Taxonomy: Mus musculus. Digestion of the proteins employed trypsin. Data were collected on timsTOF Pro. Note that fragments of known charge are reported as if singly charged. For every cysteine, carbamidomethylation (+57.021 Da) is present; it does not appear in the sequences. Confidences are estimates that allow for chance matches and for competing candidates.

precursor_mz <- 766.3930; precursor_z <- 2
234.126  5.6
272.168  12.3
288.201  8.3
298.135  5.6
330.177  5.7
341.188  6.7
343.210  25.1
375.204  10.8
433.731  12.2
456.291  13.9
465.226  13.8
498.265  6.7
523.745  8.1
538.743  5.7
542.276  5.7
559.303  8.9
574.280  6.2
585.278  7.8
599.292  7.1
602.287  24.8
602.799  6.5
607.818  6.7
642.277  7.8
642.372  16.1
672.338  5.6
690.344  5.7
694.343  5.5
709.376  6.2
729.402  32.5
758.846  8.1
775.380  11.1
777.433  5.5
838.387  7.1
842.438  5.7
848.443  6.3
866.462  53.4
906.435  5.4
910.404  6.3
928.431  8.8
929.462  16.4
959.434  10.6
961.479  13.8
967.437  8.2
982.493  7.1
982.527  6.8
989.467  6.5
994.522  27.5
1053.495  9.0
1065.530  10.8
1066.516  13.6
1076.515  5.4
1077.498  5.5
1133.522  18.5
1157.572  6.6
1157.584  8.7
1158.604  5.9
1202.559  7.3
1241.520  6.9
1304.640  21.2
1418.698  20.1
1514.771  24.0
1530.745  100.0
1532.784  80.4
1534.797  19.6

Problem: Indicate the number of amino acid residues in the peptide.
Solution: 12 residues in total.

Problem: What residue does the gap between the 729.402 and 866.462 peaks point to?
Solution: Measured gap 137.060 versus residue mass 137.059: a match to histidine (H).

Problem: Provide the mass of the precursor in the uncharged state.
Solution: Applying (m/z − 1.00728) × 2 yields 1530.771 Da.

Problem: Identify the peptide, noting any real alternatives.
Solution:
1) LNFYQHSWLPAR [0.99]

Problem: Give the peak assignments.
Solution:
343.210	y3
456.291	y4
642.372	y5
729.402	y6
866.462	y7
433.731	y7^2
994.522	y8
1157.584	y9
1304.640	y10
1418.698	y11
375.204	b3
538.743	b8^2
848.443	y7-H2O

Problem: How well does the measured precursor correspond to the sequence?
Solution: The expected m/z is 766.3939, making the error -1.1 ppm.

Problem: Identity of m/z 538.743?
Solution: m/z 538.743 is b8^2: the first 8 residues (LNFYQHSW), charge 2+.

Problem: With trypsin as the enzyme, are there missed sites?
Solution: None.

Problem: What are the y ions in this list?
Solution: y3, y4, y5, y6, y7, y8, y9, y10 and y11.